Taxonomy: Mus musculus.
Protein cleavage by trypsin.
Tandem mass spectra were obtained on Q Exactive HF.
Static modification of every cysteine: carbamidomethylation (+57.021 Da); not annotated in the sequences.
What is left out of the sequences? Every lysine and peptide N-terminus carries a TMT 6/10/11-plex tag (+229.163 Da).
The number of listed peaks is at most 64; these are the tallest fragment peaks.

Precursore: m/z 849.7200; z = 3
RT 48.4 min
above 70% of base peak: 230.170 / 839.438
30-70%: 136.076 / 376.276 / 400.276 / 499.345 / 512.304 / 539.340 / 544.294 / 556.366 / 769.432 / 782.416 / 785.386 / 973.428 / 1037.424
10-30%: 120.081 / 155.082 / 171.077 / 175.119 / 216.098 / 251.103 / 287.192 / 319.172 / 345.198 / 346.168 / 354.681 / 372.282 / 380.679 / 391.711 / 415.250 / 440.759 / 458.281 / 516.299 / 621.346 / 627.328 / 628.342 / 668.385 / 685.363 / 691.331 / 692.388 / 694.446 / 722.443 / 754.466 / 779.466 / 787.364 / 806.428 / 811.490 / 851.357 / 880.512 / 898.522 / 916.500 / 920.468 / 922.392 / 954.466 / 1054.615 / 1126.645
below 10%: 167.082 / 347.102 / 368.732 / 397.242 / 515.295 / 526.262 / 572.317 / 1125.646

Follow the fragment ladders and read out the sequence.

Precursor m/z = 849.7200, charge = 3+, neutral mass = 2546.138 Da.

y ions in order from the C-terminus, measured from water plus a proton (19.018):
y1 376.276: +357.258 = K(+229.16)
y2 539.340: +163.064 = Y
y3 668.385: +129.045 = E
y4 769.432: +101.047 = T
y5 916.500: +147.068 = F
Mass difference, last y ion to MH+: 1630.65 = a gap, not read here

b-ion series, N-terminus onward, starting at 1.007 (a proton):
b1 287.192: +286.185 = G with the terminal +229.16
b2 415.250: +128.058 = Q
b3 544.294: +129.044 = E
b4 691.331: +147.037 = M(+15.99)
b5 851.357: +160.026 = C(+57.02)
b6 922.392: +71.035 = A
b7 1037.424: +115.032 = D

b 1037.424 plus y 916.500 differs from the neutral mass plus two protons by 594.23 = a gap, not read here

These singly charged ions give only part of the sequence: GQEM[+15.9949]CAD{594.23}FTEYK.

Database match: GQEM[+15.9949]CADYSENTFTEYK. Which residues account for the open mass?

YSENT weighs 594.229, for the gap of 594.23.
Its calculated mass is 2546.135 Da, and the precursor gives 2546.138.

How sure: near certain, 99%
Ion assignments: 120.081 -> immonium F; 136.076 -> immonium Y; 230.170 -> intact tag; 287.192 -> b1; 347.102 -> int(CAD); 376.276 -> y1; 397.242 -> b2-18; 415.250 -> b2; 516.299 -> a3; 539.340 -> y2; 544.294 -> b3; 627.328 -> b4-64; 668.385 -> y3; 691.331 -> b4; 769.432 -> y4; 787.364 -> b5-64; 851.357 -> b5; 916.500 -> y5; 922.392 -> b6; 973.428 -> b7-64; 1037.424 -> b7